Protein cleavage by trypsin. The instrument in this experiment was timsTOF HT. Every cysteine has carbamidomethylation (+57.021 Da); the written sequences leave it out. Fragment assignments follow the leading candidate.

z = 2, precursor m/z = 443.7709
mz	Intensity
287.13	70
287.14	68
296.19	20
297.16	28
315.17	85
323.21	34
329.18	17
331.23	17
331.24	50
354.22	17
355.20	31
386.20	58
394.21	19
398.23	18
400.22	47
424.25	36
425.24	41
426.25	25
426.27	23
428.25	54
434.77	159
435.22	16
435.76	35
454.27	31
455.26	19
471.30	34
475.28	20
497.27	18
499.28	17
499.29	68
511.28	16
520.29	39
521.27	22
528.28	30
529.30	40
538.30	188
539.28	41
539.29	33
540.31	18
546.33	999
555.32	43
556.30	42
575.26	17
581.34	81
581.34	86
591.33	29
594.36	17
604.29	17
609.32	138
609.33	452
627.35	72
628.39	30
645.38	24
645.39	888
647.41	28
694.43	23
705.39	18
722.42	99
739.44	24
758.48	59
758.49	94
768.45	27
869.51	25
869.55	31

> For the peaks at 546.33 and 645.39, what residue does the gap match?
The gap equals 99.06 and corresponds to valine (V), which has a residue mass of 99.07.

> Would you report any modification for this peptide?
None.

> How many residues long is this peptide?
Length: 8 residues.

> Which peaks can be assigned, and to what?
331.24 y3 +ALK
546.33 y5 +TN
645.39 y6 +V
758.48 y7 +L
627.35 b6
428.25 y4-NH3
529.30 y5-NH3
323.21 b3-H2O
424.25 b4-H2O
425.24 b4-NH3
538.30 b5-H2O
539.28 b5-NH3
609.33 b6-H2O
722.42 b7-H2O
434.77 prec-H2O 2+
287.13 internal TNA
297.16 internal VTN-H2O
315.17 internal VTN
386.20 internal VTNA
400.22 internal TNAL

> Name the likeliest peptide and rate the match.
1) QLVTNALK (99%)